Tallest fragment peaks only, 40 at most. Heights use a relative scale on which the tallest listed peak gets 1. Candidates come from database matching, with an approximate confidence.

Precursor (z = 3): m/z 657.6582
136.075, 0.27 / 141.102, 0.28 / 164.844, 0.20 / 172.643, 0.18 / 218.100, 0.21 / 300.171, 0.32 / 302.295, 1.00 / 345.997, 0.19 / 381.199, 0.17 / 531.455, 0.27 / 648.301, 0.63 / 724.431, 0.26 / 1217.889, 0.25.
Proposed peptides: {"IWLDPNEVNEISNANSR": "possible, 60%"}
Precursor neutral mass: 1969.953 Da
Interpreted peaks:
* 648.301 = y6
* 381.199 = y7^2
* 300.171 = b2

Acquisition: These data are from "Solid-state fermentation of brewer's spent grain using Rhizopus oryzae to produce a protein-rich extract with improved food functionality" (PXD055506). The study's record names Hordeum vulgare and Rhizopus arrhizus. The sample: treatment: solid-state fermentation with Rhizopus oryzae; material: brewer's spent grain. Proteins were proteolysed with trypsin. The instrument in this experiment was Q Exactive HF; ions were fragmented by HCD.